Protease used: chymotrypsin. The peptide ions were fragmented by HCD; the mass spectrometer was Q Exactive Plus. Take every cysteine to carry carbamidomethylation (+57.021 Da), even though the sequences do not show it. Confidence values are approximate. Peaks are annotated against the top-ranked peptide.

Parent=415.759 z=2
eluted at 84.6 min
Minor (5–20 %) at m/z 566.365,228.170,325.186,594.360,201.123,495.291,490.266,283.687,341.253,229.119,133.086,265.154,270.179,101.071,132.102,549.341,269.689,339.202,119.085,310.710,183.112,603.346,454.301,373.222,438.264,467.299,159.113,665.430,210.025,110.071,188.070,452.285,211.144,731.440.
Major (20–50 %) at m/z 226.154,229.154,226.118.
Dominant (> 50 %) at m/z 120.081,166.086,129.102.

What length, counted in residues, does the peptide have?
Peptide length = 7 residues.

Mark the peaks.
imm F: 120.081
y1+: 166.086
int(PQ): 226.118
b5+: 566.365
b2+: 228.170
int(PQV): 325.186
y4+: 490.266
b5++: 283.687
b3+: 341.253
y2+: 265.154
imm Q: 101.071
b5-NH3+: 549.341
int(LPQ): 339.202
y5+: 603.346
int(KLPQ): 467.299
b6+: 665.430
b2-NH3+: 211.144
y6+: 731.440

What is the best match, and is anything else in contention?
#1 VKLPQVF (prob. 0.99)

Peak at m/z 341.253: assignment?
Peak m/z 341.253 -> b3+: the first 3 residues (VKL), charge 1+.

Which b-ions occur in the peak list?
b2, b3, b5 and b6.